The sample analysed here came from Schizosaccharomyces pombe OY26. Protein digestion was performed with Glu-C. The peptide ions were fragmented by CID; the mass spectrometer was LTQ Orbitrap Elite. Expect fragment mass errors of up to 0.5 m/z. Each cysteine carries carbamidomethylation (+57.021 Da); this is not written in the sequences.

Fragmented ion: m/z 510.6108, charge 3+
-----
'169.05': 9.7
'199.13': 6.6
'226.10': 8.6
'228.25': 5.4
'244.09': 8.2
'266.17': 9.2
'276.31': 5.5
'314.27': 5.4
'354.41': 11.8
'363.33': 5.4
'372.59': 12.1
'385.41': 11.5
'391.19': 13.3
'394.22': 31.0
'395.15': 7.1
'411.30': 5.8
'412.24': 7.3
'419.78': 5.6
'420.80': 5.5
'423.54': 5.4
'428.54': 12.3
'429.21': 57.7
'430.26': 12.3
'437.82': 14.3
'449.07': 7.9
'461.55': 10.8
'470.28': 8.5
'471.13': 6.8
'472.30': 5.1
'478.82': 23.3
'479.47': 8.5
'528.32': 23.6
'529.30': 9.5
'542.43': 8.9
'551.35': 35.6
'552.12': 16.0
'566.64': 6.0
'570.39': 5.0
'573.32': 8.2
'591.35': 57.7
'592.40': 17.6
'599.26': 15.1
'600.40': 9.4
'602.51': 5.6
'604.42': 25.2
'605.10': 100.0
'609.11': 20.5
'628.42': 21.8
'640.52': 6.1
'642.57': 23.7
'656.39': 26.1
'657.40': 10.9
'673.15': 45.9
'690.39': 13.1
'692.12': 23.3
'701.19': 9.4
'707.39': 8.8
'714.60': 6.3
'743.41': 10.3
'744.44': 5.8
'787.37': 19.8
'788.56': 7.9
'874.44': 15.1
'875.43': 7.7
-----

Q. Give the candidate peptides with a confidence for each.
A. GQKDVKSPVTVDKE
Match confidence: firm, 99%

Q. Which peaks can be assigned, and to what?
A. {"y2": 276.31, "y3": 391.19, "y5": 591.35, "y6": 690.39, "y7": 787.37, "y7²⁺": 394.22, "y8": 874.44, "y8²⁺": 437.82, "y10²⁺": 551.35, "y11²⁺": 609.11, "y12²⁺": 673.15, "b3": 314.27, "b4": 429.21, "b5": 528.32, "b6": 656.39, "b7": 743.41, "b9²⁺": 470.28, "b11²⁺": 570.39, "b13²⁺": 692.12, "y5-H2O": 573.32, "y7-H2O²⁺": 385.41, "y10-H2O²⁺": 542.43, "b2-NH3": 169.05, "b4-H2O": 411.30, "b7-H2O²⁺": 363.33, "b4 isotope": 430.26, "b5 isotope": 529.30, "y5 isotope": 592.40, "b6 isotope": 657.40, "b7 isotope": 744.44, "y7 isotope": 788.56, "y8 isotope": 875.43}

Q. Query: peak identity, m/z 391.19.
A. Peak m/z 391.19 -> y3: the last 3 residues (DKE), charge 1+.

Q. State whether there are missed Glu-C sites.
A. None.

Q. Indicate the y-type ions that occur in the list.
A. y2, y3, y5, y6, y7, y8, y10, y11 and y12.

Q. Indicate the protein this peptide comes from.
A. Dihydroxyacetone kinase 1 (dak1, O13902), residues 371 to 384.